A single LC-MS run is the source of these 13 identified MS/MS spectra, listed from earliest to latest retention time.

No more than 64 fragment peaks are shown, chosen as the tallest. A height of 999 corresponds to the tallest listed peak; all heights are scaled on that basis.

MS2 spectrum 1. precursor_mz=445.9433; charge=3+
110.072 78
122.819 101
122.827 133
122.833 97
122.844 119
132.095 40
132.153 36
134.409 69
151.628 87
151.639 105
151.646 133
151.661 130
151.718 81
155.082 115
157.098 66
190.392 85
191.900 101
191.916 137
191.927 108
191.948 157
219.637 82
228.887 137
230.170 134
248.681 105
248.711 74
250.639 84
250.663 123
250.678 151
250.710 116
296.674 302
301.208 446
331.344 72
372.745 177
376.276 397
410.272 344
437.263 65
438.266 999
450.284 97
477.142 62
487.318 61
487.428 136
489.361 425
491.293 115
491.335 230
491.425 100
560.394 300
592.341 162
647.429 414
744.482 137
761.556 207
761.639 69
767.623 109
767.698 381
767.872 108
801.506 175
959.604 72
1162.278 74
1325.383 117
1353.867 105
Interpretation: (tmt)-AHPGPSAIK(tmt)
How sure: firm, 99%
Peak assignments:
110.072  H immonium
155.082  PG internal
219.637  b2++
230.170  cleaved tag
296.674  b4++
301.208  b1
372.745  y5++
376.276  y1
410.272  a2
438.266  b2
489.361  y2
560.394  y3
592.341  b4
647.429  y4
744.482  y5
801.506  y6

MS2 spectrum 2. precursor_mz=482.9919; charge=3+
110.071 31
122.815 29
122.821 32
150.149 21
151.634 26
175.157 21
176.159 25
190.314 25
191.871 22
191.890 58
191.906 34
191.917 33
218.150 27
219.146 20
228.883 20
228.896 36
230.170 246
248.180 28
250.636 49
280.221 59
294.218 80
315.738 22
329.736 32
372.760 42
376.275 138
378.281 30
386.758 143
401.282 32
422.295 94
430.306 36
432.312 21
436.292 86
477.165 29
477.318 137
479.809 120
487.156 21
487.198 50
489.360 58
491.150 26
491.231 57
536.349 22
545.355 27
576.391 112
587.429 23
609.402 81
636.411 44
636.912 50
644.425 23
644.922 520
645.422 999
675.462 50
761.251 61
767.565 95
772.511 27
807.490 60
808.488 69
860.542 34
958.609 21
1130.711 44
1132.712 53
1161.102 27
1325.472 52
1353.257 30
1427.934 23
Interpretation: (tmt)-K(tmt)ANVSIK(tmt)
How sure: firm, 99%
Peak assignments:
230.170  cleaved tag
294.218  b1++
329.736  b2++
376.275  y1
386.758  b3++
436.292  b4++
477.318  precursor-NH3+++
479.809  b5++
489.360  y2
536.349  b6++
576.391  y3
587.429  b1
675.462  y4
772.511  b3
860.542  y6
958.609  b5

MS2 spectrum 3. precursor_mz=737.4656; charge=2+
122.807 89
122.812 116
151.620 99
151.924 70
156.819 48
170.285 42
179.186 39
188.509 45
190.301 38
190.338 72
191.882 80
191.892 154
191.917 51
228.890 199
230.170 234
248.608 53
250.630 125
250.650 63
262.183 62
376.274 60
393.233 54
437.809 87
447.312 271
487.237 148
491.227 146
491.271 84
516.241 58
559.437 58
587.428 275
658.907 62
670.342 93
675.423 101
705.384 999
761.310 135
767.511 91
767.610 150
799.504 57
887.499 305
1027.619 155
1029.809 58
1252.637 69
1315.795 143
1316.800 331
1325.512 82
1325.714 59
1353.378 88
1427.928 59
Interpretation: (tmt)-K(tmt)PDLDAK(tmt)
How sure: good, 85%
Peak assignments:
230.170  cleaved tag
376.274  y1
447.312  y2
559.437  a1
587.428  b1
675.423  y4
799.504  b3
887.499  y6
1027.619  b5

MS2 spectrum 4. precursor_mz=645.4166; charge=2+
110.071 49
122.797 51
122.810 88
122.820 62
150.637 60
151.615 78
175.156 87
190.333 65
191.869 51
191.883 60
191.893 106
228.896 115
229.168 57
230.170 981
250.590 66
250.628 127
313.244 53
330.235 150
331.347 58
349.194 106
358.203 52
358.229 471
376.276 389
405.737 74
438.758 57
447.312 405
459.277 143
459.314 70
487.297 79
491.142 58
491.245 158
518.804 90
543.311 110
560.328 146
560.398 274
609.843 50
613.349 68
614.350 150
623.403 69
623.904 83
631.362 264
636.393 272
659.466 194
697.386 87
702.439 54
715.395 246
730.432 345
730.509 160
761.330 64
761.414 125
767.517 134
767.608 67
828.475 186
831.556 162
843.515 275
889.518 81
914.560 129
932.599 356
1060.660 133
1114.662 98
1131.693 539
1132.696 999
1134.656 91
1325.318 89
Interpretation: (tmt)-QTTAVIAK(tmt)
How sure: firm, 99%
Peak assignments:
230.170  cleaved tag
330.235  y4++
358.229  b1
376.276  y1
447.312  y2
459.277  b2
560.328  b3
560.398  y3
613.349  b4-H2O
631.362  b4
659.466  y4
702.439  a5
730.432  b5
730.509  y5
831.556  y6
843.515  b6
914.560  b7
932.599  y7

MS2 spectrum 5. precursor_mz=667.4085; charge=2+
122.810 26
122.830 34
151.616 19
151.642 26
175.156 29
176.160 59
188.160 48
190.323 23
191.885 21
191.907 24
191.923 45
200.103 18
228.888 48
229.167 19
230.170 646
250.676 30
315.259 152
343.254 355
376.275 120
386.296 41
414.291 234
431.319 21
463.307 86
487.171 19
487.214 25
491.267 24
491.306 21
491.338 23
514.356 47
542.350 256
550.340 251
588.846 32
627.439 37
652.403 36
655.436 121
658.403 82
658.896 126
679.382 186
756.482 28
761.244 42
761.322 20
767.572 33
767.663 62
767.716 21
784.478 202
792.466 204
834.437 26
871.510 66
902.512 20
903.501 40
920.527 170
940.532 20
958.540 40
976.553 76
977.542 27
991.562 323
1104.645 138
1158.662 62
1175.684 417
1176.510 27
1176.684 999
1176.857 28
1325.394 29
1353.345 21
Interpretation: (tmt)-LAQLESSK(tmt)
How sure: firm, 99%
Peak assignments:
200.103  AQ internal
230.170  cleaved tag
315.259  a1
343.254  b1
376.275  y1
386.296  a2
414.291  b2
463.307  y2
514.356  a3
542.350  b3
550.340  y3
627.439  a4
655.436  b4
658.403  precursor-H2O++
658.896  precursor-NH3++
679.382  y4
756.482  a5
784.478  b5
792.466  y5
871.510  b6
902.512  y6-H2O
903.501  y6-NH3
920.527  y6
940.532  b7-H2O
958.540  b7
991.562  y7

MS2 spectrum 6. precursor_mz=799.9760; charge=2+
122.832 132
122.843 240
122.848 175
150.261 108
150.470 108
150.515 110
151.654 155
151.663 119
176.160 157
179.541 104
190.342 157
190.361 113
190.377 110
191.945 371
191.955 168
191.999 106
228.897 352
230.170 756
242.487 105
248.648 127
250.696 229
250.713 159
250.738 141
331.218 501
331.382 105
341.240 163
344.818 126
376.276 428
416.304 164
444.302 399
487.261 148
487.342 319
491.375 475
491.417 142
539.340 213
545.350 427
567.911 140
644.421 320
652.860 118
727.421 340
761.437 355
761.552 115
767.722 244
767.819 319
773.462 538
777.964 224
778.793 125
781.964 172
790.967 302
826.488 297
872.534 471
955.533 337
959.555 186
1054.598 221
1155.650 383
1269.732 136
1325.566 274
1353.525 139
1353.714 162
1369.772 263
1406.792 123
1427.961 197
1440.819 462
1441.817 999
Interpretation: (tmt)-TITVEVSTYK(tmt)
How sure: firm, 99%
Peak assignments:
230.170  cleaved tag
331.218  b1
376.276  y1
416.304  a2
444.302  b2
539.340  y2
545.350  b3
644.421  b4
727.421  y4
773.462  b5
790.967  precursor-H2O++
826.488  y5
872.534  b6
955.533  y6
959.555  b7
1054.598  y7
1155.650  y8

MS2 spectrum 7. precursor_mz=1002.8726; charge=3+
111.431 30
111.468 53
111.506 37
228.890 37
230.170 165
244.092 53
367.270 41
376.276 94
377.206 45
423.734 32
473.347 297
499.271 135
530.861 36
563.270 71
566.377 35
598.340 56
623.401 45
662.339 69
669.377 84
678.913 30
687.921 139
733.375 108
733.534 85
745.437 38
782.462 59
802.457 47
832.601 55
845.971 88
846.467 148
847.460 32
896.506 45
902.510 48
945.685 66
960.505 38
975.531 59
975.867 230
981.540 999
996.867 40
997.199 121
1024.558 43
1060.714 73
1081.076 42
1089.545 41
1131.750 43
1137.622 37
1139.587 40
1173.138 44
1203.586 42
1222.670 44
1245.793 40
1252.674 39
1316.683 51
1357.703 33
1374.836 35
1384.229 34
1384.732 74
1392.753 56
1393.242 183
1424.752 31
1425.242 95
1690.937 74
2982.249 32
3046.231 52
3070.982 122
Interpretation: (tmt)-M(ox)ADVALNENISNDENADLVK(tmt)K(tmt)
How sure: firm, 99%
Peak assignments:
230.170  cleaved tag
244.092  NE internal
367.270  y2++
376.276  y1
377.206  b1
473.347  y4++
499.271  b3-CH4SO
530.861  y5++
563.270  b3
566.377  y6++
598.340  b4-CH4SO
623.401  y7++
662.339  b4
669.377  b5-CH4SO
678.913  y8-H2O++
687.921  y8++
733.375  b5
733.534  y2
745.437  y9++
782.462  b6-CH4SO
802.457  y10++
832.601  y3
845.971  y11++
846.467  b6
896.506  b7-CH4SO
902.510  y12++
945.685  y4
960.505  b7
981.540  precursor-CH4SO+++
996.867  precursor-H2O+++
997.199  precursor-NH3+++
1060.714  y5
1081.076  y15++
1089.545  b8
1131.750  y6
1137.622  y16++
1139.587  b9-CH4SO
1173.138  y17++
1203.586  b9
1222.670  y18++
1245.793  y7
1252.674  b10-CH4SO
1316.683  b10
1374.836  y8
1690.937  y11

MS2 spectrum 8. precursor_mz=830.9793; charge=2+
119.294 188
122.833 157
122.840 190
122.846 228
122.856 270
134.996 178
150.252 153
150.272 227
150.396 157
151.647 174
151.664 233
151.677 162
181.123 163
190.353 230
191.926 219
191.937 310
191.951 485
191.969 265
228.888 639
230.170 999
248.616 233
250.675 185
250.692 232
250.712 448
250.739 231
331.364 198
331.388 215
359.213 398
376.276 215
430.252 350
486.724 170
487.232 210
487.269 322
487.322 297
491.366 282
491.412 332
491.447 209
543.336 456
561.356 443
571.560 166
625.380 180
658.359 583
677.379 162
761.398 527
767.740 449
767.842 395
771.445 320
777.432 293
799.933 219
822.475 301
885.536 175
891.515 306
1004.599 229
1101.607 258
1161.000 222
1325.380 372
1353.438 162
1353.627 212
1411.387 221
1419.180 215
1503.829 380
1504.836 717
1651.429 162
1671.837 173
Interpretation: (tmt)-EAIDIITDNAK(tmt)
How sure: firm, 99%
Peak assignments:
230.170  cleaved tag
359.213  b1
376.276  y1
430.252  b2
543.336  b3
561.356  y3
658.359  b4
771.445  b5
777.432  y5
822.475  precursor-NH3++
1101.607  y8-NH3

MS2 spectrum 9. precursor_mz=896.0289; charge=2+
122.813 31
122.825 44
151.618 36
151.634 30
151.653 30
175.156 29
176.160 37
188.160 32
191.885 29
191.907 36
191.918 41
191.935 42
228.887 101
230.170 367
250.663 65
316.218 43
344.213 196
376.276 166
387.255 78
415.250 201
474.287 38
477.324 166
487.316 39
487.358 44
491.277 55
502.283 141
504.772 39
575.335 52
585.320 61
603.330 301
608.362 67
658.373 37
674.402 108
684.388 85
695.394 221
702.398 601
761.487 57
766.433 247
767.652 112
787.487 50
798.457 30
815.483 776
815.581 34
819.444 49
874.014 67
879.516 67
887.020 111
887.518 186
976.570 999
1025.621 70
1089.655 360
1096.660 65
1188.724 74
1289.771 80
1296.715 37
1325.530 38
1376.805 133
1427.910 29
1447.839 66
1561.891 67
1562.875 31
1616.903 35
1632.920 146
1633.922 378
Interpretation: (tmt)-NASTVLPIASMTK(tmt)
How sure: firm, 99%
Peak assignments:
230.170  cleaved tag
316.218  a1
344.213  b1
376.276  y1
387.255  a2
415.250  b2
474.287  a3
477.324  y2
502.283  b3
575.335  a4
585.320  b4-H2O
603.330  b4
608.362  y3
674.402  a5
684.388  b5-H2O
695.394  y4
702.398  b5
766.433  y5
787.487  a6
798.457  b6-NH3
815.483  b6
879.516  y6
887.020  precursor-H2O++
887.518  precursor-NH3++
976.570  y7
1025.621  b8
1089.655  y8
1096.660  b9
1188.724  y9
1289.771  y10
1296.715  b11-H2O
1376.805  y11
1447.839  y12

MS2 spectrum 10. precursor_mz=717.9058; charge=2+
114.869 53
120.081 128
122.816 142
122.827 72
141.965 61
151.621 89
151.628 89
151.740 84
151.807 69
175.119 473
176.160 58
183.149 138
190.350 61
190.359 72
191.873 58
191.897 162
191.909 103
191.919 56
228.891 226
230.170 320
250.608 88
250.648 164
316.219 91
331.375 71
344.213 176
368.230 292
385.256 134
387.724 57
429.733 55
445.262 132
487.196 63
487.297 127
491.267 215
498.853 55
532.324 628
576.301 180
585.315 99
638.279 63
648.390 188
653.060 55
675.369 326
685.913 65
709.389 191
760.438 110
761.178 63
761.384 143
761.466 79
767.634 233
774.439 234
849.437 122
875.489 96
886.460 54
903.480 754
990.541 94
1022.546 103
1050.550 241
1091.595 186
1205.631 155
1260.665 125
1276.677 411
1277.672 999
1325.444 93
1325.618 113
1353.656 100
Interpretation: (tmt)-NTMVVEFPIR
How sure: firm, 99%
Peak assignments:
120.081  F immonium
175.119  y1
230.170  cleaved tag
316.219  a1
344.213  b1
368.230  y3-NH3
385.256  y3
445.262  b2
532.324  y4
576.301  b3
675.369  b4
709.389  precursor-NH3++
760.438  y6
774.439  b5
875.489  a6
886.460  b6-NH3
903.480  b6
990.541  y8
1050.550  b7
1091.595  y9

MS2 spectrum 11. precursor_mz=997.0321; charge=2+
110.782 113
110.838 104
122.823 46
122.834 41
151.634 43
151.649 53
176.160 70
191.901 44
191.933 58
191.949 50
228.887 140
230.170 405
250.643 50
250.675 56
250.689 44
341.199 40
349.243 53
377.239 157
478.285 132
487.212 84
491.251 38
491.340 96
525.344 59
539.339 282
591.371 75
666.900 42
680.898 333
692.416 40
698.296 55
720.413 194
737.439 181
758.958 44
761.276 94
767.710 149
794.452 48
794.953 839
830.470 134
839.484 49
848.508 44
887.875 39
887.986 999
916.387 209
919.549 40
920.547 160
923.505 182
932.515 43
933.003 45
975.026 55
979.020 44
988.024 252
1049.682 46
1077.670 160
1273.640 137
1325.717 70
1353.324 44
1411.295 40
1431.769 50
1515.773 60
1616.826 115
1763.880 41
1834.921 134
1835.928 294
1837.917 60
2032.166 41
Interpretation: (tmt)-FTLEK(tmt)PGELDADAE
How sure: firm, 99%
Peak assignments:
230.170  cleaved tag
349.243  a1
377.239  b1
478.285  b2
591.371  b3
680.898  b8++
692.416  a4
720.413  b4
737.439  b9++
794.953  b10++
830.470  b11++
887.986  b12++
916.387  y9
923.505  b13++
988.024  precursor-H2O++
1049.682  a5
1077.670  b5
1273.640  y10
1515.773  y12
1616.826  y13

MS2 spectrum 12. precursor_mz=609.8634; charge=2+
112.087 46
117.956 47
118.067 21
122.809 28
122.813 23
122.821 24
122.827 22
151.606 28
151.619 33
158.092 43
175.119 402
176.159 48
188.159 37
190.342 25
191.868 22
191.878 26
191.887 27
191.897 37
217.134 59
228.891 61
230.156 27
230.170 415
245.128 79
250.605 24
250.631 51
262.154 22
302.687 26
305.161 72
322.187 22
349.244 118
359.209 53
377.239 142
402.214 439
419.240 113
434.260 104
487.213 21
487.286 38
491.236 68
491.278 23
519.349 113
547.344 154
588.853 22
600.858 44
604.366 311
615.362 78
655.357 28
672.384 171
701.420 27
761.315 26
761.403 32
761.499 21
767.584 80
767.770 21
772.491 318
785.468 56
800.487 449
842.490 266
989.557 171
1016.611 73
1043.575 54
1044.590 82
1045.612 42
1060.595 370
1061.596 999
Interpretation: (tmt)-FGIGPVPFR
How sure: firm, 99%
Peak assignments:
112.087  R-NH3 immonium
158.092  y1-NH3
175.119  y1
217.134  PF-CO internal
230.170  cleaved tag
245.128  PF internal
305.161  y2-NH3
322.187  y2
349.244  a1
377.239  b1
402.214  y3-NH3
419.240  y3
434.260  b2
519.349  a3
547.344  b3
600.858  precursor-H2O++
604.366  b4
615.362  y5
655.357  y6-NH3
672.384  y6
701.420  b5
772.491  a6
785.468  y7
800.487  b6
842.490  y8

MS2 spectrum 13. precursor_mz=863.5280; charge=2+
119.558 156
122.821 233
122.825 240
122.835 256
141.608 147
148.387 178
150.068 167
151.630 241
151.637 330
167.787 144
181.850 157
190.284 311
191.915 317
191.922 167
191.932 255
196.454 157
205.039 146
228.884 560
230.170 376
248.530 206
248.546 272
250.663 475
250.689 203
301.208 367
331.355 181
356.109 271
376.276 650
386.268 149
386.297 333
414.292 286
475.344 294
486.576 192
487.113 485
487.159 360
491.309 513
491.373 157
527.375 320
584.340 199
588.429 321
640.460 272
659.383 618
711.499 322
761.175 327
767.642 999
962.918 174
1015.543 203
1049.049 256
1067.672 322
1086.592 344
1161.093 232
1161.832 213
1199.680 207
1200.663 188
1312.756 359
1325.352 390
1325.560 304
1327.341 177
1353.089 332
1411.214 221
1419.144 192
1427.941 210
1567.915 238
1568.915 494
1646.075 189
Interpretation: (tmt)-AILLALQDIGGVASR
How sure: good, 90%
Peak assignments:
230.170  cleaved tag
301.208  b1
386.297  a2
414.292  b2
527.375  b3
640.460  b4
659.383  y7
711.499  b5
1067.672  b8
1086.592  y11
1199.680  y12
1312.756  y13

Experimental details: The material is from Lacticaseibacillus rhamnosus. The sample: strain: BS-Pro-8 (KCTC 15876BP); material: bacterial vesicles (extracellular vesicles and cell-derived vesicles, pooled); method: TMT 6-plex, nano-LC C18, Orbitrap Exploris 480; tmt channels: extracellular vesicles and cell-derived vesicles. Protease: trypsin. Tandem mass spectra were obtained by HCD.